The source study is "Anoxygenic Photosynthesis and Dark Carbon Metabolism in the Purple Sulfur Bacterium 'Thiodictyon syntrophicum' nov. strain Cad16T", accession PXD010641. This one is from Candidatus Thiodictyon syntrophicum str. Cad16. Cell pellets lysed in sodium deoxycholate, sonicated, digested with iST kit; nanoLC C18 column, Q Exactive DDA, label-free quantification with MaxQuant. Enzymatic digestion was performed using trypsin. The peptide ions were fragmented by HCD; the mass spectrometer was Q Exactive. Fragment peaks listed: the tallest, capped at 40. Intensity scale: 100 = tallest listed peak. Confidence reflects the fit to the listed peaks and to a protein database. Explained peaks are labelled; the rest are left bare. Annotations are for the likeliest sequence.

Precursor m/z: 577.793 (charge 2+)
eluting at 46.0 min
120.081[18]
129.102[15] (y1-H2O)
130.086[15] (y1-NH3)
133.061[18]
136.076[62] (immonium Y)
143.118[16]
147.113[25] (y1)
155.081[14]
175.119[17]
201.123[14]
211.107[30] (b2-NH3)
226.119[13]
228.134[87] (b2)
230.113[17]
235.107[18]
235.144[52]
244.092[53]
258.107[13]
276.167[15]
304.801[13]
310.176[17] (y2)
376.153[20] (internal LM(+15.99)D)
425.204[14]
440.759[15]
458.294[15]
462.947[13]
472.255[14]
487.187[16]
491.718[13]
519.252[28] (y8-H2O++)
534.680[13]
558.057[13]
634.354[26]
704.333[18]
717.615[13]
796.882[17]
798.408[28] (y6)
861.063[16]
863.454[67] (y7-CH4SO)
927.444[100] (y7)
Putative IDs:
- VQELM(+15.99)DLYK [98%]
Modified residues: oxidation on M5 | Molecular formula: C51H83N11O17S | Calculated monoisotopic mass: 1153.5689 Da | Share of listed intensity explained: 49% | Cleavages seen: 4 of 8 | Observed mass: 1153.571 Da